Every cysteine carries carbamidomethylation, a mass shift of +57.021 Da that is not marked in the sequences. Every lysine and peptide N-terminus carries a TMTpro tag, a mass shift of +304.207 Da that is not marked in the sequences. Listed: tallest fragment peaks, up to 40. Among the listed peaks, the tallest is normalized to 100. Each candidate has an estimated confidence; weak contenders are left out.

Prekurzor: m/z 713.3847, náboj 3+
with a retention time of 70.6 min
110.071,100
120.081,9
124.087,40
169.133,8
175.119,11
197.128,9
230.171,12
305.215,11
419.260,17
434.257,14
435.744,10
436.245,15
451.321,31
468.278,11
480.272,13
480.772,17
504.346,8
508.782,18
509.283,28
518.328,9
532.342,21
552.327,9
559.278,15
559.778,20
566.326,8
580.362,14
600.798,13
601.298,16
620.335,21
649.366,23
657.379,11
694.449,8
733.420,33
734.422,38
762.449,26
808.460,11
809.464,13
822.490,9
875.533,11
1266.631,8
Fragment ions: y1+ +K at 451.32, y2+ +E at 580.36, y4+ +EL at 822.49, b1+ +E at 434.26, b2+ +W at 620.34, b3+ +L at 733.42, b4++ +H at 435.74, immonium H at 110.07, tag ion at 305.22
Proposed sequence: EWLHMDTVELEK, very strong, 99%
Mods: only the fixed ones; Chemical formula: C84[13C]14H154N18[15N]4O28S; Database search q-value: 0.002; From protein: RNA polymerase II-associated protein 1 (RPAP1, Q9BWH6); Residues: 325-336; Taxon: Homo sapiens; Precursor neutral mass: 2137.132 Da

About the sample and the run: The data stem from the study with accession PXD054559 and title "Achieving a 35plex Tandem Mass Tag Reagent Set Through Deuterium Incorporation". Sample from Homo sapiens. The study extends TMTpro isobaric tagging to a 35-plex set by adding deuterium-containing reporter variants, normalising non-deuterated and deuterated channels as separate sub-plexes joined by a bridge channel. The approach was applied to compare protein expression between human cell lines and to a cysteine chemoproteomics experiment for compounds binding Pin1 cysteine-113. The sample: material: cells. The sample was digested using trypsin. The fragments were produced by HCD.